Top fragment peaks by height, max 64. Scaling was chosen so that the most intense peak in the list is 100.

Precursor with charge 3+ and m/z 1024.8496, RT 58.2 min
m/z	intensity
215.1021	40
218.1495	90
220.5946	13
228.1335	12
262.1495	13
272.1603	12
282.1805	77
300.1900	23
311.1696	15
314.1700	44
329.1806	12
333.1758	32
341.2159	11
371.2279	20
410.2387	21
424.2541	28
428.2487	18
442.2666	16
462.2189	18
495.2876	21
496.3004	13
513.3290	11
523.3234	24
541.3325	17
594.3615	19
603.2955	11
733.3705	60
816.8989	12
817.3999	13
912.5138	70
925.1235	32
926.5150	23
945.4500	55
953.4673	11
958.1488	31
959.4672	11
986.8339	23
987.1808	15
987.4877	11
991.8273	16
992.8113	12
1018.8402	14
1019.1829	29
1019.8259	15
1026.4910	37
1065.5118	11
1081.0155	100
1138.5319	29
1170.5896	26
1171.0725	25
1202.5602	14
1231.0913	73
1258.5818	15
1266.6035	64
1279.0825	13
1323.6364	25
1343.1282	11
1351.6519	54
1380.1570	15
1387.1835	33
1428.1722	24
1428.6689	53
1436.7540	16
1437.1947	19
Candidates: {"VTVAGLAGKDP(ox)VQCSRDVVICPDASLEDAK": "35%"}
Fragment matches: 215.1021 = internal-DV; 218.1495 = y2; 228.1335 = internal-VQ; 272.1603 = internal-TVA; 282.1805 = b3-H2O; 300.1900 = b3; 314.1700 = internal-DVV; 329.1806 = internal-TVAG; 333.1758 = y3; 341.2159 = internal-VAGL; 371.2279 = b4; 410.2387 = b5-H2O; 428.2487 = b5; 462.2189 = y4; 523.3234 = b6-H2O; 541.3325 = b6; 594.3615 = b7-H2O; 733.3705 = y7; 912.5138 = b10; 925.1235 = y27 3+; 945.4500 = y9; 991.8273 = y29 3+; 1018.8402 = precursor-H2O 3+; 1019.1829 = precursor-H2O 3+ isotope; 1081.0155 = y20 2+; 1138.5319 = y21 2+; 1170.5896 = b23 2+; 1231.0913 = y23 2+; 1266.6035 = y24 2+; 1351.6519 = y26 2+; 1387.1835 = y27 2+

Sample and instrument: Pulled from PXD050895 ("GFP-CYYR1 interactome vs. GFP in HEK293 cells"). Sample origin: Homo sapiens. Conditions of this sample: strain: HEK293; material: cell lysate; extract: GFP-Trap affinity pull-down. Cleaved with trypsin. Precursors were fragmented using HCD; instrument: Q Exactive HF-X.